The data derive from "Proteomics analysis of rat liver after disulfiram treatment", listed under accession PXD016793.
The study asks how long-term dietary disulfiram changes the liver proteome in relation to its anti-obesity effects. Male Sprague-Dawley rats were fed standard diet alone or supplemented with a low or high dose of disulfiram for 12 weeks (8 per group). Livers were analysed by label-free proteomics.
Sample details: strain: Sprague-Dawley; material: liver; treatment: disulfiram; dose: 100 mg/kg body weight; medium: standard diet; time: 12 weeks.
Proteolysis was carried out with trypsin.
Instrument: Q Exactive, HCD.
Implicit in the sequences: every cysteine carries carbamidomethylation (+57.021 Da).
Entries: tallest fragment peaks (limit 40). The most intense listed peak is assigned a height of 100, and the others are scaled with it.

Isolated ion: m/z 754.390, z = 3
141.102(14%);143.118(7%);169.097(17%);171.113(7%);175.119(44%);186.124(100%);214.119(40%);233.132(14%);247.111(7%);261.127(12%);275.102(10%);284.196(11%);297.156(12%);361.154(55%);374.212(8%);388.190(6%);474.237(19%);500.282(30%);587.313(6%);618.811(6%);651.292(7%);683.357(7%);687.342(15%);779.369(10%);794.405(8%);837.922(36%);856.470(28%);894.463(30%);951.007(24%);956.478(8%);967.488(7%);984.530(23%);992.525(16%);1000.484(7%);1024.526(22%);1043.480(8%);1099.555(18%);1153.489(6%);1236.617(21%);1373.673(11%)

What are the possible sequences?
- NVM[Oxidation]LLSTIHHDQPMKPLDR	0.99

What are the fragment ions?
175.119 [y1+], 500.282 [y4+], 856.470 [y7+], 984.530 [y8+], 1099.555 [y9+], 1236.617 [y10+], 618.811 [y10++], 1373.673 [y11+], 687.342 [y11++], 794.405 [y13++], 837.922 [y14++], 894.463 [y15++], 951.007 [y16++], 1024.526 [y17++], 214.119 [b2+], 361.154 [b3+], 474.237 [b4+], 992.525 [y17-CH4SO++], 297.156 [b3-CH4SO+], 186.124 [a2+], 233.132 [internal-M[Oxidation]L-CO], 247.111 [internal-VM[Oxidation]], 261.127 [internal-M[Oxidation]L], 374.212 [internal-M[Oxidation]LL]

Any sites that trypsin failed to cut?
None were missed.

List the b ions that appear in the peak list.
b2, b3 and b4.